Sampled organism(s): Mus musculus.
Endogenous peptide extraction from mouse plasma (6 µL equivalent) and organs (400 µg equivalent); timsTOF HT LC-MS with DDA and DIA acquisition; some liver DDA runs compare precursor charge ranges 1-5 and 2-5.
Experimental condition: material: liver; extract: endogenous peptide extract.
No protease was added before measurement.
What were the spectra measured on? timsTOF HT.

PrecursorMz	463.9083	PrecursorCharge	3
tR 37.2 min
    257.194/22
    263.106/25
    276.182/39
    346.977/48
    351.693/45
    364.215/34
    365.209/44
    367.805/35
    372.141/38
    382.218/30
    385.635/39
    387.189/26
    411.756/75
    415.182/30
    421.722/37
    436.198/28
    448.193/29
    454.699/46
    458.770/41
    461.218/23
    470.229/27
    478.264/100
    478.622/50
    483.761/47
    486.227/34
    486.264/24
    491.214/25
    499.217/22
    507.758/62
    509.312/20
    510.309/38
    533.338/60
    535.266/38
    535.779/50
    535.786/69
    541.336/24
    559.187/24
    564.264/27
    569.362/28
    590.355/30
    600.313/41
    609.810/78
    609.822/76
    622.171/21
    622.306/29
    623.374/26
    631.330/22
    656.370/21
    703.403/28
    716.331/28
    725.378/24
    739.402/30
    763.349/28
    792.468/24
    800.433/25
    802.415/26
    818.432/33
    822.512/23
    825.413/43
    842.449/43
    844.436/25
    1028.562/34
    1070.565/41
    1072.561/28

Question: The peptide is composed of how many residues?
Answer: Residue count: 12.

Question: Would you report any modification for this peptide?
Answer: The answer is no.

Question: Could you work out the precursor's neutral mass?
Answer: By the relation M = (m/z − 1.00728) × 3, M is 1388.703 Da.

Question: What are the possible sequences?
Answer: TAFDLDAFKKFS, 99%

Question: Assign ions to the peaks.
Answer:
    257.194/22 ?
    263.106/25 ?
    276.182/39 ?
    346.977/48 ?
    351.693/45 ?
    364.215/34 y6(2+)
    365.209/44 ?
    367.805/35 ?
    372.141/38 ?
    382.218/30 ?
    385.635/39 ?
    387.189/26 ?
    411.756/75 ?
    415.182/30 ?
    421.722/37 y7(2+)
    436.198/28 ?
    448.193/29 ?
    454.699/46 ?
    458.770/41 ?
    461.218/23 ?
    470.229/27 ?
    478.264/100 y8(2+)
    478.622/50 ?
    483.761/47 ?
    486.227/34 ?
    486.264/24 ?
    491.214/25 ?
    499.217/22 ?
    507.758/62 ?
    509.312/20 y4
    510.309/38 ?
    533.338/60 ?
    535.266/38 ?
    535.779/50 y9(2+)
    535.786/69 ?
    541.336/24 ?
    559.187/24 ?
    564.264/27 ?
    569.362/28 ?
    590.355/30 ?
    600.313/41 y10-18(2+)
    609.810/78 ?
    609.822/76 ?
    622.171/21 ?
    622.306/29 ?
    623.374/26 ?
    631.330/22 ?
    656.370/21 y5
    703.403/28 ?
    716.331/28 b7-18
    725.378/24 ?
    739.402/30 ?
    763.349/28 ?
    792.468/24 ?
    800.433/25 ?
    802.415/26 ?
    818.432/33 ?
    822.512/23 ?
    825.413/43 y7-17
    842.449/43 y7
    844.436/25 ?
    1028.562/34 ?
    1070.565/41 y9
    1072.561/28 ?

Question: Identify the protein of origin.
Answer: 2-oxoglutarate dehydrogenase complex component E1 (Ogdh, Q60597), residues 1012 to 1023.

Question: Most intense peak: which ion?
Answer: The annotation at m/z 478.264 is y8(2+), which stands for the last 8 residues (LDAFKKFS), charge 2+.

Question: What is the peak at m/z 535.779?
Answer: The ion observed at m/z 535.779 is y9(2+). It represents the last 9 residues (DLDAFKKFS), charge 2+.